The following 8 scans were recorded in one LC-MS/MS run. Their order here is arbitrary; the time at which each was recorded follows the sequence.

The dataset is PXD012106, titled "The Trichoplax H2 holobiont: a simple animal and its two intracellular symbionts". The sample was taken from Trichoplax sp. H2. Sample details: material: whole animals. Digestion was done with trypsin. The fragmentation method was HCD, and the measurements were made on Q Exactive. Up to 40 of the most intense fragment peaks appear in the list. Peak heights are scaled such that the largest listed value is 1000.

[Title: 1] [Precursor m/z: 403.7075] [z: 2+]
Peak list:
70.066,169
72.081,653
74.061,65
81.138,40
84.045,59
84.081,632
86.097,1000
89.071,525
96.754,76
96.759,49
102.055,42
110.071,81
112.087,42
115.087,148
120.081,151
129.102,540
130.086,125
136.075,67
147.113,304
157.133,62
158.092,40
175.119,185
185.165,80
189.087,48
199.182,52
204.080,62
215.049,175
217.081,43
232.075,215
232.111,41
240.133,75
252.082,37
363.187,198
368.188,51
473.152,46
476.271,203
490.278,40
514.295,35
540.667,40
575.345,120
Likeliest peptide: AC(cam)VLSEK, very strong, 99%
Fragment ions:
mz,ion
72.081,imm V
84.045,imm E-H2O
84.081,imm K-NH3
86.097,imm L/I
102.055,imm E
129.102,y1-H2O+
130.086,y1-NH3+
147.113,y1+
189.087,internal SE-CO
204.080,a2+
217.081,internal SE
232.075,b2+
363.187,y3+
368.188,y6++
476.271,y4+
575.345,y5+
Elution time: 49.4 minutes

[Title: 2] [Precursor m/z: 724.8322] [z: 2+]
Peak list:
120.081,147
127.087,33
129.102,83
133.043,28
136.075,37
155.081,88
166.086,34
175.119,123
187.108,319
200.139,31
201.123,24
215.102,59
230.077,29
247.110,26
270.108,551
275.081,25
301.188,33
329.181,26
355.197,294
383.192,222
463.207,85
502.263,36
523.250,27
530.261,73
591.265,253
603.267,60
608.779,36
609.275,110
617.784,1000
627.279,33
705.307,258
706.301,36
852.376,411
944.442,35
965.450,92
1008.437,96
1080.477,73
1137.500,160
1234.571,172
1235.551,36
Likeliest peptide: DVPGDIFNGAC(cam)QR, very strong, 99%
Fragment ions:
mz,ion
120.081,imm F
127.087,internal PG-CO
133.043,imm C(cam)
155.081,internal PG
175.119,y1+
187.108,a2+
215.102,b2+
270.108,internal PGD
383.192,internal PGDI
463.207,y3+
530.261,internal PGDIF
591.265,y5+
608.779,y11-H2O++
609.275,y11-NH3++
617.784,y11++
705.307,y6+
852.376,y7+
1080.477,y9+
1137.500,y10+
1234.571,y11+
Elution time: 196.8 minutes

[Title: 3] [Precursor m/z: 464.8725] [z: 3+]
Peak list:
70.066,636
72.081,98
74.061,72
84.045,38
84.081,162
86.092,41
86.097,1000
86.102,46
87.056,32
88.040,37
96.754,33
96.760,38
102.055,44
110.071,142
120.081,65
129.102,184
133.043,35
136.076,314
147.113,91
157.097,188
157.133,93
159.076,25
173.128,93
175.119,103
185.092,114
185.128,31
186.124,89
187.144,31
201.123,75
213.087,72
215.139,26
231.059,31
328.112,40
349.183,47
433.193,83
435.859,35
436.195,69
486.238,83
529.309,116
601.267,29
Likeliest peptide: SPDDLYTDHSSR, very strong, 99%
Fragment ions:
mz,ion
70.066,imm P
74.061,imm T
86.097,imm L/I
88.040,imm D
110.071,imm H
136.076,imm Y
157.097,a2+
175.119,y1+
185.092,b2+
213.087,internal PD
231.059,internal DD
328.112,internal PDD
349.183,y3+
433.193,y7++
435.859,y11+++
486.238,y4+
601.267,y5+
Elution time: 57.2 minutes

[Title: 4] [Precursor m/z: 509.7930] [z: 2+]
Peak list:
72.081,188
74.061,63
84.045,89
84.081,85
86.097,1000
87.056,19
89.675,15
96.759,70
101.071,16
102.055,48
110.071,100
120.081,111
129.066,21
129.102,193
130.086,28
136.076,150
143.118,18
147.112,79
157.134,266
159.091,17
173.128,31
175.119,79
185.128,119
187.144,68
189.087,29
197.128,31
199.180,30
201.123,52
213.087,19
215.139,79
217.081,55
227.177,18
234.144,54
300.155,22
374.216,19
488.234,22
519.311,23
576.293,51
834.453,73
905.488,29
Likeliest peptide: LADSLTALSK, very strong, 99%
Fragment ions:
mz,ion
74.061,imm T
84.081,imm K-NH3
86.097,imm L/I
129.102,y1-H2O+
130.086,y1-NH3+
147.112,y1+
157.134,a2+
173.128,internal SL-CO
185.128,b2+
187.144,internal LT-CO
197.128,internal LT-H2O
201.123,internal SL
215.139,internal LT
234.144,y2+
300.155,b3+
519.311,y5+
834.453,y8+
905.488,y9+
Elution time: 142.0 minutes

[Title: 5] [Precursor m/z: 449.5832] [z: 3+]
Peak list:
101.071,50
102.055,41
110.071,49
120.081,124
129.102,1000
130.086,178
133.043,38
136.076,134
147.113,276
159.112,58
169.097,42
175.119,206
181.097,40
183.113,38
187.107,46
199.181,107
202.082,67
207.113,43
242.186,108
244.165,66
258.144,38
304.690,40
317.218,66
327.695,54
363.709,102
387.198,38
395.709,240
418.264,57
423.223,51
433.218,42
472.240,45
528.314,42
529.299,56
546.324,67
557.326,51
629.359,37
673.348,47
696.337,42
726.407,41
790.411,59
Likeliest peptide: IKVSEPM(ox)QTGIK, very strong, 99%
Fragment ions:
mz,ion
101.071,imm Q
102.055,imm E
129.102,y1-H2O+
130.086,y1-NH3+
147.113,y1+
159.112,y3++
242.186,b2+
317.218,y3+
327.695,b6++
363.709,y7-CH4SO++
387.198,y7-NH3++
395.709,y7++
418.264,y4+
528.314,y5-H2O+
529.299,y5-NH3+
546.324,y5+
557.326,b5+
629.359,y6-CH4SO+
790.411,y7+
Elution time: 71.3 minutes

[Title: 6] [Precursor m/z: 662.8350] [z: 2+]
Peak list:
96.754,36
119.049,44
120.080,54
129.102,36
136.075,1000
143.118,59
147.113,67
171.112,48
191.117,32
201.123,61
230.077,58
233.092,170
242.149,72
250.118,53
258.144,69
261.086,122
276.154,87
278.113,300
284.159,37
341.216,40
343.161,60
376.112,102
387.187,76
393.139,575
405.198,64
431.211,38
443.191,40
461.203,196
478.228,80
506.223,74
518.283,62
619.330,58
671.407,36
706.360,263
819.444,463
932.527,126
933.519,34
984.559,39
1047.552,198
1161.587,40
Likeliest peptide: YNDIISTLEEK, very strong, 99%
Fragment ions:
mz,ion
129.102,y1-H2O+
136.075,imm Y
147.113,y1+
201.123,internal IS
230.077,internal ND
250.118,a2+
258.144,y2-H2O+
261.086,b2-NH3+
276.154,y2+
278.113,b2+
343.161,internal NDI
376.112,b3-NH3+
387.187,y3-H2O+
393.139,b3+
405.198,y3+
431.211,internal STLE
478.228,a4+
506.223,b4+
518.283,y4+
619.330,y5+
706.360,y6+
819.444,y7+
932.527,y8+
1047.552,y9+
1161.587,y10+
Elution time: 205.9 minutes

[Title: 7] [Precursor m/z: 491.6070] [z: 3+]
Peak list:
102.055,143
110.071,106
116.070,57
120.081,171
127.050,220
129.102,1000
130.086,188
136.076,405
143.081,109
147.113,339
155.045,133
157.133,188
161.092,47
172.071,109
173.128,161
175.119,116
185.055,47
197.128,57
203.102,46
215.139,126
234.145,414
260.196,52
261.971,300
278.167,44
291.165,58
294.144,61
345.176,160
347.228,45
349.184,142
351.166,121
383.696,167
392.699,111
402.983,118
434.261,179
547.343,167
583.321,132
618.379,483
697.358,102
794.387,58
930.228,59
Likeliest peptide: TERPVNSAALSSLK, very strong, 99%
Fragment ions:
mz,ion
102.055,imm E
129.102,y1-H2O+
130.086,y1-NH3+
147.113,y1+
203.102,a2+
260.196,y2+
347.228,y3+
349.184,b6++
383.696,b7-H2O++
392.699,b7++
434.261,y4+
547.343,y5+
583.321,b5+
618.379,y6+
697.358,b6+
Elution time: 96.0 minutes

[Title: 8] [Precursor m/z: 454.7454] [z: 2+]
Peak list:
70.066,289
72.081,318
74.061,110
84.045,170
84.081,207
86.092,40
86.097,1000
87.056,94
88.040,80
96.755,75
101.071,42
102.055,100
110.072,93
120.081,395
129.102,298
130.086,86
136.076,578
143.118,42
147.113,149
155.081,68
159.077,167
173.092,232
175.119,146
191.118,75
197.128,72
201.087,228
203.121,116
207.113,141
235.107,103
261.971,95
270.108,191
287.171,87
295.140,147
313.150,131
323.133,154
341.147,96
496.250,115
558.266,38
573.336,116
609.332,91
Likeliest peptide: AEVITGYR, very strong, 98%
Fragment ions:
mz,ion
72.081,imm V
74.061,imm T
84.045,imm E-H2O
86.097,imm L/I
102.055,imm E
136.076,imm Y
173.092,a2+
175.119,y1+
201.087,b2+
496.250,y4+
609.332,y5+
Elution time: 81.6 minutes